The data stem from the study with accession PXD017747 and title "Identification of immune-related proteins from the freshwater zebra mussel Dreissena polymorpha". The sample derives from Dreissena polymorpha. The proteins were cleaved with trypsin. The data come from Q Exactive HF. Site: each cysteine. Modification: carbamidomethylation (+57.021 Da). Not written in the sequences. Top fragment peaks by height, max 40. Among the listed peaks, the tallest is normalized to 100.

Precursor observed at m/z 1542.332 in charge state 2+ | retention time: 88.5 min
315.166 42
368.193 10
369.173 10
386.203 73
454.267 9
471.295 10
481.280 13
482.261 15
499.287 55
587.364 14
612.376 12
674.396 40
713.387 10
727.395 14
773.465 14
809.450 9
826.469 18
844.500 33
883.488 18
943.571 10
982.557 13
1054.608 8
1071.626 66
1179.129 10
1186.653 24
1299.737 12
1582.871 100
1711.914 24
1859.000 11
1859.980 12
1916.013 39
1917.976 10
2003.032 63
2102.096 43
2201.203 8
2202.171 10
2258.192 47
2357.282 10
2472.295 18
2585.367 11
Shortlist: {"SNLAIIDVGVVSGFEPWLDQVAVSGNLKR": "very strong"}
Chemical formula: C139H223N37O42; Monoisotopic mass: 3082.6451 Da; Bond coverage: 21 of 28; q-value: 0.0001; Measured neutral mass: 3082.649 Da
Peaks accounted for:
315.166 42 b3
368.193 10 b4-H2O
369.173 10 b4-NH3
386.203 73 b4
454.267 9 ?
471.295 10 a5
481.280 13 b5-H2O
482.261 15 b5-NH3
499.287 55 b5
587.364 14 y5
612.376 12 b6
674.396 40 y6
713.387 10 ?
727.395 14 b7
773.465 14 y7
809.450 9 b8-NH3
826.469 18 b8
844.500 33 y8
883.488 18 b9
943.571 10 y9
982.557 13 b10
1054.608 8 y10-NH3
1071.626 66 y10
1179.129 10 y22 2+
1186.653 24 y11
1299.737 12 y12
1582.871 100 y14
1711.914 24 y15
1859.000 11 y16
1859.980 12 ?
1916.013 39 y17
1917.976 10 ?
2003.032 63 y18
2102.096 43 y19
2201.203 8 ?
2202.171 10 ?
2258.192 47 y21
2357.282 10 y22
2472.295 18 y23
2585.367 11 y24